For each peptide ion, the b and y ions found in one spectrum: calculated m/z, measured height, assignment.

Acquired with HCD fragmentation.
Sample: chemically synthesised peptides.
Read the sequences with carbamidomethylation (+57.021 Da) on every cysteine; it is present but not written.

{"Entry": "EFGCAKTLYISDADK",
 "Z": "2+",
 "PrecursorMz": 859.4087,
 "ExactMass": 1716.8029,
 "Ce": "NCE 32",
 "mz": [147.1128, 262.1397, 277.1183, 333.1768, 334.1397, 448.2038, 494.1704, 535.2358, 565.2075, 577.3086, 648.3199, 692.8425, 721.3532, 794.3502, 794.8875, 811.3832, 907.4342, 924.4673, 1025.5150, 1070.4976, 1153.6100, 1183.5817, 1224.6471, 1384.6777, 1385.6406, 1441.6991, 1571.7046],
 "h": [56, 63, 16, 62, 4, 25, 8, 100, 9, 8, 42, 10, 39, 26, 22, 51, 25, 29, 72, 19, 37, 10, 29, 3, 7, 13, 6],
 "ann": ["y1", "y2", "b2", "y3", "b3", "y4", "b4", "y5", "b5", "y10++", "y6", "y12++", "y13++", "b7", "y14++", "y7", "b8", "y8", "y9", "b9", "y10", "b10", "y11", "y12", "b12", "y13", "b14"]}

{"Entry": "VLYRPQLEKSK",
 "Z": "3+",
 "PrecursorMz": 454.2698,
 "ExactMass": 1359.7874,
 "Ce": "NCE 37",
 "mz": [147.1128, 213.1598, 234.1448, 362.2398, 415.2425, 491.2824, 493.2931, 574.8248, 604.3665, 631.3668, 732.4250, 757.4355, 829.4778],
 "h": [42, 19, 100, 24, 6, 10, 8, 90, 8, 60, 1, 2, 24],
 "ann": ["y1", "b2", "y2", "y3", "y7++", "y4", "y8++", "y9++", "y5", "y10++", "y6", "b6", "y7"]}

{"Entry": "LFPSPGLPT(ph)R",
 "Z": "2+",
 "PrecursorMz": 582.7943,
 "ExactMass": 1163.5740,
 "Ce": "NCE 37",
 "mz": [175.1190, 261.1598, 360.6757, 453.1857, 720.3440, 904.4288],
 "h": [72, 50, 46, 16, 100, 47],
 "ann": ["y1", "b2", "y6++", "y3", "y6", "y8"]}

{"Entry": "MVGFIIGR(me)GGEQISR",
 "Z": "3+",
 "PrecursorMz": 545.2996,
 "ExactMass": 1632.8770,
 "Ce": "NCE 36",
 "mz": [175.1190, 231.1162, 262.1510, 288.1376, 487.2623, 503.2936, 543.8044, 600.3464, 632.3362, 673.8806, 689.3577, 702.3913, 746.3792, 751.9255],
 "h": [8, 8, 2, 5, 6, 4, 14, 17, 1, 9, 2, 100, 9, 22],
 "ann": ["y1", "b2", "y2", "b3", "y9++", "y4", "y10++", "y11++", "y5", "y12++", "y6", "y13++", "y7", "y14++"]}

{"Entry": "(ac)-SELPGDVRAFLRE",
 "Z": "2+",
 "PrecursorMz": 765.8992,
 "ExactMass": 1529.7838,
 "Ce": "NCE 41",
 "mz": [130.0499, 148.0604, 259.0925, 304.1616, 372.1765, 396.2298, 417.2456, 445.7640, 503.2774, 564.3140, 580.3146, 635.3511, 636.8566, 692.3726, 701.3779, 890.5207, 896.4472, 1114.5527, 1159.6218, 1227.6368],
 "h": [29, 3, 13, 3, 4, 3, 3, 100, 1, 5, 13, 14, 13, 5, 31, 2, 1, 2, 4, 1],
 "ann": ["b1", "y1", "b2", "y2", "b3", "y6++", "y3", "y7++", "y8++", "y4", "y10++", "y5", "y11++", "b12++", "y12++", "y7", "b8", "b10", "y10", "b11"]}

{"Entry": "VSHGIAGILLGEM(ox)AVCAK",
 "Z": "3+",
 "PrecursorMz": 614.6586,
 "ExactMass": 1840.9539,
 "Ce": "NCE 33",
 "mz": [147.1128, 218.1499, 324.1666, 348.1644, 368.2110, 378.1806, 381.1881, 424.7531, 441.1964, 477.2490, 494.2722, 497.7384, 548.2861, 565.3093, 574.3271, 622.3307, 695.3215, 735.4148, 824.3641, 848.4988, 881.3856, 961.5829, 994.4696, 1018.6044, 1107.5537, 1147.6470],
 "h": [11, 8, 2, 6, 2, 50, 10, 2, 3, 19, 13, 10, 28, 15, 2, 43, 22, 100, 10, 61, 66, 9, 20, 2, 2, 2],
 "ann": ["y1", "y2", "b3", "y6++", "b8++", "y3", "b4", "b9++", "y8++", "y4", "b5", "y9++", "y5", "b6", "b12++", "b7", "y6", "b8", "y7", "b9", "y8", "b10", "y9", "b11", "y10", "b12"]}

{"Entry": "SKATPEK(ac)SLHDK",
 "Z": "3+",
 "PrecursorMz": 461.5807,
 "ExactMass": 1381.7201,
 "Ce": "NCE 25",
 "mz": [147.1128, 200.1030, 216.1343, 256.6450, 262.1397, 287.1714, 300.1610, 307.6609, 385.2138, 388.2191, 392.7136, 399.1987, 436.2296, 485.2718, 498.2614, 512.2827, 548.7853, 561.3011, 584.3038, 599.3148, 614.3144, 618.8146, 648.3513, 769.4203, 784.4199, 871.4520, 898.4629, 995.5156],
 "h": [4, 1, 20, 1, 8, 5, 5, 2, 11, 11, 5, 9, 2, 2, 100, 6, 24, 4, 54, 27, 5, 7, 2, 10, 1, 2, 3, 12],
 "ann": ["y1", "y3++", "b2", "y4++", "y2", "b3", "y5++", "b6++", "y6++", "b4", "b7++", "y3", "b8++", "b5", "y8++", "y4", "y9++", "b10++", "y10++", "y5", "b6", "b11++", "y11++", "y6", "b7", "b8", "y7", "y8"]}

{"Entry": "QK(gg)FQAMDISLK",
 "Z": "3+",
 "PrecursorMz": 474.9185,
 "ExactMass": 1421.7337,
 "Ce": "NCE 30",
 "mz": [147.1128, 230.6601, 259.6397, 260.1969, 323.6690, 347.2289, 353.6938, 359.1876, 371.2037, 460.3130, 482.2213, 518.2722, 575.3399, 646.3307, 706.3804, 717.3679, 777.4175, 905.4761, 1052.5444],
 "h": [18, 2, 3, 13, 3, 39, 5, 2, 6, 32, 2, 16, 100, 7, 57, 12, 40, 2, 2],
 "ann": ["y1", "y4++", "b3++", "y2", "b4++", "y3", "y6++", "b5++", "b2", "y4", "b7++", "b3", "y5", "b4", "y6", "b5", "y7", "y8", "y9"]}

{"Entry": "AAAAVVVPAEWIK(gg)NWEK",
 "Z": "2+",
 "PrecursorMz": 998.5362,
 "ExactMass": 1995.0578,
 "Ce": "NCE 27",
 "mz": [147.1128, 214.1186, 285.1557, 384.2242, 483.2926, 576.2776, 582.3610, 707.8593, 757.3936, 818.4155, 856.4620, 931.4996, 1065.5728, 1117.5789, 1246.6215, 1317.6586, 1414.7114, 1513.7798, 1612.8481, 1711.9166],
 "h": [1, 6, 17, 32, 55, 3, 14, 10, 5, 6, 2, 3, 1, 5, 3, 3, 100, 23, 15, 2],
 "ann": ["y1", "b3", "b4", "b5", "b6", "y4", "b7", "y10++", "y11++", "y5", "y13++", "y6", "b11", "y7", "y8", "y9", "y10", "y11", "y12", "y13"]}

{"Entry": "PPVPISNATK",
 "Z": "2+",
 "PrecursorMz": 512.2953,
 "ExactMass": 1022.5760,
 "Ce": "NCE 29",
 "mz": [147.1128, 195.1128, 248.1605, 294.1812, 319.1976, 365.7083, 391.2340, 415.2425, 433.2405, 463.7689, 504.3181, 520.2725, 591.3501, 633.3566, 705.3930, 730.4094, 776.4301, 829.4778, 877.4778, 926.5306],
 "h": [13, 8, 9, 27, 3, 26, 1, 2, 3, 12, 3, 8, 2, 4, 7, 100, 12, 13, 7, 32],
 "ann": ["y1", "b2", "y2", "b3", "y3", "y7++", "b4", "y8++", "y4", "y9++", "b5", "y5", "b6", "y6", "b7", "y7", "b8", "y8", "b9", "y9"]}

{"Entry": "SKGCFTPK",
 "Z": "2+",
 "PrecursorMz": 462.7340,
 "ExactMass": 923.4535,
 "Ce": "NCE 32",
 "mz": [147.1128, 216.1343, 244.1656, 345.2133, 419.2180, 492.2816, 652.3123, 681.3025, 709.3338, 837.4287],
 "h": [23, 19, 60, 10, 18, 5, 6, 6, 100, 2],
 "ann": ["y1", "b2", "y2", "y3", "y7++", "y4", "y5", "b6", "y6", "y7"]}

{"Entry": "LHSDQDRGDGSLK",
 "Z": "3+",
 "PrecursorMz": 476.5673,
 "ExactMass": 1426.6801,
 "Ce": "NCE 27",
 "mz": [147.1128, 251.1503, 260.1969, 338.1823, 366.7036, 404.2504, 453.2092, 488.2463, 512.7258, 545.7598, 584.7525, 589.2758, 641.2946, 657.8053],
 "h": [11, 32, 3, 2, 4, 5, 2, 16, 3, 5, 16, 100, 7, 10],
 "ann": ["y1", "b2", "y2", "b3", "y7++", "y4", "b4", "y9++", "b9++", "y10++", "b11++", "y11++", "b12++", "y12++"]}